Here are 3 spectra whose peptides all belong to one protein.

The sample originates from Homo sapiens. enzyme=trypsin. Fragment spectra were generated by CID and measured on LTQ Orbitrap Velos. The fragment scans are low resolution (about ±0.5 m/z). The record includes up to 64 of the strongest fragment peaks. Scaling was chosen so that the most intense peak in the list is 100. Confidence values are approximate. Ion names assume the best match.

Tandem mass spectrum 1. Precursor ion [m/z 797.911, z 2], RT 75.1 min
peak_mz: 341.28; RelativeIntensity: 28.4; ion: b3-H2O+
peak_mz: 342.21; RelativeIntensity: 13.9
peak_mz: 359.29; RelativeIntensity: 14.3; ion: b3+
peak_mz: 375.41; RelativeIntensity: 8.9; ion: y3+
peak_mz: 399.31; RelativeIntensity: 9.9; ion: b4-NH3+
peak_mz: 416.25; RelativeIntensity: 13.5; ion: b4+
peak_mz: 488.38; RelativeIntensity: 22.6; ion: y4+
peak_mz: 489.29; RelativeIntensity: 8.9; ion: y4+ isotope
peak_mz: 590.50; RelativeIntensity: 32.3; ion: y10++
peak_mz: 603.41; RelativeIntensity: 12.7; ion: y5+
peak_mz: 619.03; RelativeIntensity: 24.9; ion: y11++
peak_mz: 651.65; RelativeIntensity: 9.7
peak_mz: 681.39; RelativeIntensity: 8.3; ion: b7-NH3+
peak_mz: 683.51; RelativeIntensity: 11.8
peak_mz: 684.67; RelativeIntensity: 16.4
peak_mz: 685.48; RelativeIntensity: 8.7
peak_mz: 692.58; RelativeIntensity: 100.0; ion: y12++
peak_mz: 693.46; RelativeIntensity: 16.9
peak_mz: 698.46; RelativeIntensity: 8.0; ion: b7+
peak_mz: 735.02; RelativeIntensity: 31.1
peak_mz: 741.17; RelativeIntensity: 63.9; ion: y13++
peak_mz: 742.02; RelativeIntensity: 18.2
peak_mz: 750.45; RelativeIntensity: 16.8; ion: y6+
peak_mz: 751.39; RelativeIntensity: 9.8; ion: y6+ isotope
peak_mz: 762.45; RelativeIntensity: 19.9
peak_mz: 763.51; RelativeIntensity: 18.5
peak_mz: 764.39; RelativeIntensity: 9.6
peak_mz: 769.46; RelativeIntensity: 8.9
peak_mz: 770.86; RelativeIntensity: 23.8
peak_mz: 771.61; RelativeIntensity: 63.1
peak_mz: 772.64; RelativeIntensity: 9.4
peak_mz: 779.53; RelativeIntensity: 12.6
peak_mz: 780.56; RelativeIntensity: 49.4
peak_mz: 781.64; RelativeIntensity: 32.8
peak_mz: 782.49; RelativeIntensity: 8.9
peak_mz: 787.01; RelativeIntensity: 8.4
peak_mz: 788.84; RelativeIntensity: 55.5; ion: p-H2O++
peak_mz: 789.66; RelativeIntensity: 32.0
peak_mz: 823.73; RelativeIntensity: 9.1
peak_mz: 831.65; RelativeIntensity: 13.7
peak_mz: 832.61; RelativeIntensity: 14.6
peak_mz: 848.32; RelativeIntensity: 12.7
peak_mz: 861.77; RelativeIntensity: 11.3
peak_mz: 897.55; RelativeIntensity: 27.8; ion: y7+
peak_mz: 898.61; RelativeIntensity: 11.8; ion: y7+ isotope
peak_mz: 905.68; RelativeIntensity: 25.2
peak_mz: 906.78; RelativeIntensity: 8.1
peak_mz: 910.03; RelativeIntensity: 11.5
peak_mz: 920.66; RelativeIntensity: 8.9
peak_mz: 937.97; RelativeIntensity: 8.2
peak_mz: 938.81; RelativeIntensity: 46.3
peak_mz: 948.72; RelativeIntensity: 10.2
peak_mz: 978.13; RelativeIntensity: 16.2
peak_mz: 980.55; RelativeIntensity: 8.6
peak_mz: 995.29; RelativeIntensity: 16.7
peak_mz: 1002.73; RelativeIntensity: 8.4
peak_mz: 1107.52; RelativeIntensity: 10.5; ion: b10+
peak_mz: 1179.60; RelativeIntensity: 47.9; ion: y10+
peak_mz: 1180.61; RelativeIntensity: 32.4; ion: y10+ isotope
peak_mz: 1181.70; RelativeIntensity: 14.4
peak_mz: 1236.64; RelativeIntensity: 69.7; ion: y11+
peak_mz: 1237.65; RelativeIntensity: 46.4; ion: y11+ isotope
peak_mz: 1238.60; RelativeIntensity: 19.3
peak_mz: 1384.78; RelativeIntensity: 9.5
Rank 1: NPFGPGQFFDLSIR, probability 99%

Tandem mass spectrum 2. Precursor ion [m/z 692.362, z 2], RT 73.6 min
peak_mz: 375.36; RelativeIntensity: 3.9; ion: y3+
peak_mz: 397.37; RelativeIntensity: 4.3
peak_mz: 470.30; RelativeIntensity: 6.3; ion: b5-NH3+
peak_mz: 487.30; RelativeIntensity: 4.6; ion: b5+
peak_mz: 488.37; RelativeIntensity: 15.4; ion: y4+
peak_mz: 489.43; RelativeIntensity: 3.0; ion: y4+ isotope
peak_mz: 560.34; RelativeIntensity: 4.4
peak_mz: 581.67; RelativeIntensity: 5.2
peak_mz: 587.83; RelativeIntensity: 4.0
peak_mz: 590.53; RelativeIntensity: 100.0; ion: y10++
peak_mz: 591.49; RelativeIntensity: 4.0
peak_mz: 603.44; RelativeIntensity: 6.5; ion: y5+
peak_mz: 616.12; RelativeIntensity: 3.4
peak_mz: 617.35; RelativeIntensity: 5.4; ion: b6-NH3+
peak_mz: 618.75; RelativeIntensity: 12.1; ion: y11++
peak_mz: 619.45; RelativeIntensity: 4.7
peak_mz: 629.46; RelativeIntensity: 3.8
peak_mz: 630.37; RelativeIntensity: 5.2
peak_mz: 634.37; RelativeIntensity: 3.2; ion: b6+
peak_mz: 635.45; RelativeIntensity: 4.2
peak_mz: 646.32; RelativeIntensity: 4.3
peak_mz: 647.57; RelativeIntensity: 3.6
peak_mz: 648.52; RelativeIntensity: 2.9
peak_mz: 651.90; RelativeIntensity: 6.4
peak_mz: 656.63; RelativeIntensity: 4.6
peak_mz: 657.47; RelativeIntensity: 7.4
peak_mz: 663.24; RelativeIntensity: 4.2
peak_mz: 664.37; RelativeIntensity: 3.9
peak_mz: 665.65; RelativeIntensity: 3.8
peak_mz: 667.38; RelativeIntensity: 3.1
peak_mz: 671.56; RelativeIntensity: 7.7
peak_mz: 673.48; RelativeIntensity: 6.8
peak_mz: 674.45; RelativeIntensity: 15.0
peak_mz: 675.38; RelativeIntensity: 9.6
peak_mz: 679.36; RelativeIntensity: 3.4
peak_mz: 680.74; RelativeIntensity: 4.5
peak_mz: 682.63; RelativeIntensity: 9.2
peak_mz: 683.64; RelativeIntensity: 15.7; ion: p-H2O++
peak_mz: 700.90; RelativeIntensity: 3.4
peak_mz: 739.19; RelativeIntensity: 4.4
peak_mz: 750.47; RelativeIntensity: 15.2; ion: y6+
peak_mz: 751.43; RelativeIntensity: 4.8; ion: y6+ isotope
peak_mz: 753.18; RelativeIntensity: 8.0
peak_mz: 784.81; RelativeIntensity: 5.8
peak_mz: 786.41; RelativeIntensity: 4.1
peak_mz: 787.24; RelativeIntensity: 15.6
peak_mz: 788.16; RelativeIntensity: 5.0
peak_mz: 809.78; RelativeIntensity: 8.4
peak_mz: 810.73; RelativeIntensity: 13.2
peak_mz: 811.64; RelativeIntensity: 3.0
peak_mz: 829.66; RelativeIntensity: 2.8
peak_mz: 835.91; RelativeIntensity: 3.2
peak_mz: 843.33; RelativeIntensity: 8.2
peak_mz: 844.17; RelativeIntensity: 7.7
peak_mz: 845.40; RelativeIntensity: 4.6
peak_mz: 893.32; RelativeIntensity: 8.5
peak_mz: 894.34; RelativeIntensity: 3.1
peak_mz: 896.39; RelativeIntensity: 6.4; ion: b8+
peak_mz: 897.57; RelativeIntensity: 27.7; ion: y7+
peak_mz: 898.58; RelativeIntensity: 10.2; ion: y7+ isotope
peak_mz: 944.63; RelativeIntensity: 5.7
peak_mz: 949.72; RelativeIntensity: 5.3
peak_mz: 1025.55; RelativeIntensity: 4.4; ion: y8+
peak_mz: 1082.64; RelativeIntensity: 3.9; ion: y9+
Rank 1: FGPGQFFDLSIR, probability 99%

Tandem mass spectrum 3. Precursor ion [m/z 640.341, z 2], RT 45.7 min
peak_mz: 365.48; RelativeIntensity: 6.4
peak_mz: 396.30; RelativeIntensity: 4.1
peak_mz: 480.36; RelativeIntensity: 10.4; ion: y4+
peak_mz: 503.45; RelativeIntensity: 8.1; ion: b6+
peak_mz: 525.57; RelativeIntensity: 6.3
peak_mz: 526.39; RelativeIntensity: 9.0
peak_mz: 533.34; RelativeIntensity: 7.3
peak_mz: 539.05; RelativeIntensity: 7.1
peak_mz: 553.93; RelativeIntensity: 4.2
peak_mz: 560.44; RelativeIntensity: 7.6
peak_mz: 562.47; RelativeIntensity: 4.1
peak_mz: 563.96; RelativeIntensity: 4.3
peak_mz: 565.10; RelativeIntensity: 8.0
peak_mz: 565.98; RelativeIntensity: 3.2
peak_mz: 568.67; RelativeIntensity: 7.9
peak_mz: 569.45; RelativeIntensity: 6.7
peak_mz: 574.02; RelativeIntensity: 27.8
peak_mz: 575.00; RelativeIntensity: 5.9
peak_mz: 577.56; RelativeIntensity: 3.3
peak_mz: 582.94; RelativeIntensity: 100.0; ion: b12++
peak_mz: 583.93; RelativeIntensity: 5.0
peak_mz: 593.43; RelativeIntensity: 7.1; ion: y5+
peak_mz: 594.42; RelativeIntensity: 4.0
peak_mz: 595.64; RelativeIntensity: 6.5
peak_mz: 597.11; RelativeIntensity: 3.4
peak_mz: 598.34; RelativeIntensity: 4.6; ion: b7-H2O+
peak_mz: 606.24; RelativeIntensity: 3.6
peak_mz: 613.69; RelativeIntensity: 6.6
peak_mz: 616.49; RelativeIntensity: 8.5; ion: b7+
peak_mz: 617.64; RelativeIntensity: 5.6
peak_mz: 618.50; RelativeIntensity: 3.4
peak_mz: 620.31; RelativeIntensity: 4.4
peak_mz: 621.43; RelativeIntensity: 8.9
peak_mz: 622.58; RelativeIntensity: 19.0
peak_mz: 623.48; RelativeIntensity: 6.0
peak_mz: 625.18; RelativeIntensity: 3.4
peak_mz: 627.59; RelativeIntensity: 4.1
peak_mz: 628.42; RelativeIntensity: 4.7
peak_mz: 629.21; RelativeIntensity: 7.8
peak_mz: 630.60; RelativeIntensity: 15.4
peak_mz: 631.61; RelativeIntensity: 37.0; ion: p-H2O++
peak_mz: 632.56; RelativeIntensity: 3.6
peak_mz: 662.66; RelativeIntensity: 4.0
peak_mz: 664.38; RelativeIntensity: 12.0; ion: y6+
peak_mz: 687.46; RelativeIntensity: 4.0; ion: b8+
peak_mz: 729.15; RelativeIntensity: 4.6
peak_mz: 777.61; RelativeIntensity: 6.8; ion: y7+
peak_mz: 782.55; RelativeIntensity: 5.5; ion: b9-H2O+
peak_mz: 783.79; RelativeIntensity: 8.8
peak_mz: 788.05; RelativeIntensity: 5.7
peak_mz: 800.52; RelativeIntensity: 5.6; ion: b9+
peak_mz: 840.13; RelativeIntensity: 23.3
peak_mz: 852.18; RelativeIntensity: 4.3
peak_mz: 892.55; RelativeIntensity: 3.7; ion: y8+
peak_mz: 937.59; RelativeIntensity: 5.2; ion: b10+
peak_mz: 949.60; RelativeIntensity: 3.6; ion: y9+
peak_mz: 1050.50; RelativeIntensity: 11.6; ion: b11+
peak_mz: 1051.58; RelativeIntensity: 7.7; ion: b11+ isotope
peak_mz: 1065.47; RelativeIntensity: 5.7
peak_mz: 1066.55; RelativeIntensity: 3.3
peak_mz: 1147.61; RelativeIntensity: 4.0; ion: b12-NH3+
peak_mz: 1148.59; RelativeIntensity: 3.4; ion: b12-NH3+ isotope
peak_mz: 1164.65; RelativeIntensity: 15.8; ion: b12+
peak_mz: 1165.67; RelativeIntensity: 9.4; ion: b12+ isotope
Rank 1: VGSSGDIALHINP, probability 99%

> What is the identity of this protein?
Galectin-4 (LGALS4, P56470).

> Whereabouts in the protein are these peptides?
VGSSGDIALHINP (227-239), NPFGPGQFFDLSIR (266-279), FGPGQFFDLSIR (268-279).

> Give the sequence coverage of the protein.
27 out of 323 residues (8%).